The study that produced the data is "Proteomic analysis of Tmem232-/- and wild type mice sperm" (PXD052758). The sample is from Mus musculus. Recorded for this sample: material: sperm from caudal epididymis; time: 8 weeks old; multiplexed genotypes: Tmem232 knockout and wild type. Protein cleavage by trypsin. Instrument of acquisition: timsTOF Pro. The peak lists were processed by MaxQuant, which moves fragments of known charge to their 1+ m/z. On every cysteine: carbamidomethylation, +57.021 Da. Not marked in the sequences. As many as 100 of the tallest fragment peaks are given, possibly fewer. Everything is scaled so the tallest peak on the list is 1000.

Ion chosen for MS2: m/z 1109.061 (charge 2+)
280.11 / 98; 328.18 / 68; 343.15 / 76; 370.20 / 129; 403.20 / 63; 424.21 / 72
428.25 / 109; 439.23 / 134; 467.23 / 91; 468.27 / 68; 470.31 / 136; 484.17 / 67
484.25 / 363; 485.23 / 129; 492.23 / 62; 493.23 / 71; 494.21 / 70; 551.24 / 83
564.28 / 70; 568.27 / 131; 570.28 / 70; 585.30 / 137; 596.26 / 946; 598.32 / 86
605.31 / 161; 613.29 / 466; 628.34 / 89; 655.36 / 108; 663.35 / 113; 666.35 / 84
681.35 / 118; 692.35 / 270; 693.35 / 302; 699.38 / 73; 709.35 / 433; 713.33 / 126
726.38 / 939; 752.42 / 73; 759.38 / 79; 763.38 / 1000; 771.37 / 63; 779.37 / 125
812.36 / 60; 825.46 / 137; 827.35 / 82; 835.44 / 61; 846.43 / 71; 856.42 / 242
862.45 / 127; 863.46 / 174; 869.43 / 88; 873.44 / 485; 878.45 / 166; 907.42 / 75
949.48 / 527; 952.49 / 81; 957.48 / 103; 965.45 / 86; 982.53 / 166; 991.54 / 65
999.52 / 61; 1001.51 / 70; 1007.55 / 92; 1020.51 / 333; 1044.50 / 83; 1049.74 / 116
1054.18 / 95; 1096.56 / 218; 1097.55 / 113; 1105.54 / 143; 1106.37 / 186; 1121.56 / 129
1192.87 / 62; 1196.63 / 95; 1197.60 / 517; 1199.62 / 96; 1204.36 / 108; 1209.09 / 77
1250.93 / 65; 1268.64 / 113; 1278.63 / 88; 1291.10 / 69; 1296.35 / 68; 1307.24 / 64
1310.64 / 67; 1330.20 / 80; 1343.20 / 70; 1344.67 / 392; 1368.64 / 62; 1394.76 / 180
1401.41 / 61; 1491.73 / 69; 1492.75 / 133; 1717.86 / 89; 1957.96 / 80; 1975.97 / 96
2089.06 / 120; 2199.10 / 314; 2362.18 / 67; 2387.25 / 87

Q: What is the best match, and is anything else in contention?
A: AGLQNELFFTFSVASIDTEK
Reliability: 0.99

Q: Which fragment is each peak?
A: 467.23 b5-NH3, 484.25 b5, 485.23 int LQNE, 492.23 y4, 585.30 a6, 596.26 b6-NH3, 605.31 y5, 613.29 b6, 692.35 y6, 709.35 b7-NH3, 726.38 b7, 763.38 y7, 856.42 b8-NH3, 862.45 y8, 873.44 b8, 949.48 y9, 1020.51 b9, 1096.56 y10, 1121.56 b10, 1197.60 y11, 1268.64 b11, 1344.67 y12, 1491.73 y13, 1957.96 y17-H2O, 1975.97 y17, 2089.06 y18

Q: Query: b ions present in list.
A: b5, b6, b7, b8, b9, b10 and b11.

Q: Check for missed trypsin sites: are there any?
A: Missed sites: 0.

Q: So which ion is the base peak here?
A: The peak at m/z 763.38 is assigned to y7, which represents the last 7 residues (ASIDTEK), charge 1+.